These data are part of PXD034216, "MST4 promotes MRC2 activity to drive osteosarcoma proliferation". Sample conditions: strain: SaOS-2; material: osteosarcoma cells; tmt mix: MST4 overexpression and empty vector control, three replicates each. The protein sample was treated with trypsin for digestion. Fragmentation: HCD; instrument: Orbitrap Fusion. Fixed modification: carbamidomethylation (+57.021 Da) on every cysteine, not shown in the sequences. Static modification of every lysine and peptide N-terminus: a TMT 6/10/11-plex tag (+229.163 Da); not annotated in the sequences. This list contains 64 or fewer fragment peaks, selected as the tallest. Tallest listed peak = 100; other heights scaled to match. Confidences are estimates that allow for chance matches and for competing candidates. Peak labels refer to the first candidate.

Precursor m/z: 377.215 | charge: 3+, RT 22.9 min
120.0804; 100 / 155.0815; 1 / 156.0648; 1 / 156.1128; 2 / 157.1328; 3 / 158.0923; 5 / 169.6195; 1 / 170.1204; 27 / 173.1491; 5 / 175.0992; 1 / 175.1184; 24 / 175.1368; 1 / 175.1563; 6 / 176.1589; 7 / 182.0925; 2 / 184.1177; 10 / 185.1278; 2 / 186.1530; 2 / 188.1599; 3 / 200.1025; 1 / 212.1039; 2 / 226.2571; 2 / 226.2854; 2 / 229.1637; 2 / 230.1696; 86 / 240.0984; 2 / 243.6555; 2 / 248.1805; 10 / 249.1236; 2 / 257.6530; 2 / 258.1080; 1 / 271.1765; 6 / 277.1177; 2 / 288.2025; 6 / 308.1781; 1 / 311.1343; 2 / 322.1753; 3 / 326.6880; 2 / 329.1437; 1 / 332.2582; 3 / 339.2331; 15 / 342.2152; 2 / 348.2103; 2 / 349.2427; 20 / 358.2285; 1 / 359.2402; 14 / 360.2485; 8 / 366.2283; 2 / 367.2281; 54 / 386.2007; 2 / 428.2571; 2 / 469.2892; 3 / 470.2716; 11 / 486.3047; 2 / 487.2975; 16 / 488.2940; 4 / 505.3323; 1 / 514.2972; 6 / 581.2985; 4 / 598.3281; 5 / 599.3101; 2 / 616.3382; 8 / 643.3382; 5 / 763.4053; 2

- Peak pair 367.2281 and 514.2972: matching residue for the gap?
  The spacing of 147.0691 matches phenylalanine (F), whose residue mass is 147.0684.

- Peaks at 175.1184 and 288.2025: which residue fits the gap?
  The gap is 113.0841, which matches leucine or isoleucine (L/I), residue mass 113.0841.

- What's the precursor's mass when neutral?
  Result 1128.623 Da; calc: (m/z − 1.00728) × 3.

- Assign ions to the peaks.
  175.1184 = y1 | 288.2025 = y2 | 359.2402 = y3 | 487.2975 = y4 | 616.3382 = y5 | 763.4053 = y6 | 367.2281 = b1 | 184.1177 = b1^2 | 514.2972 = b2 | 257.6530 = b2^2 | 643.3382 = b3 | 322.1753 = b3^2 | 386.2007 = b4^2 | 158.0923 = y1-17 | 271.1765 = y2-17 | 342.2152 = y3-17 | 469.2892 = y4-18 | 470.2716 = y4-17 | 598.3281 = y5-18 | 599.3101 = y5-17 | 339.2331 = a1 | 486.3047 = a2 | 157.1328 = internal-AL-28 | 185.1278 = internal-AL | 200.1025 = internal-QA | 240.0984 = internal-EQ-18 | 249.1236 = internal-FE-28 | 258.1080 = internal-EQ | 277.1177 = internal-FE | 311.1343 = internal-EQA-18 | 329.1437 = internal-EQA | 120.0804 = immonium F | 230.1696 = whole tag

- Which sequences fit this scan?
  HFEQALR, very high

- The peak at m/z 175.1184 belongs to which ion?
  Ion y1 is the peak at m/z 175.1184: the last residue (R), charge 1+.

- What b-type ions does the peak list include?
  b1, b2, b3 and b4.

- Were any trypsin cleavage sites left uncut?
  No missed cleavages.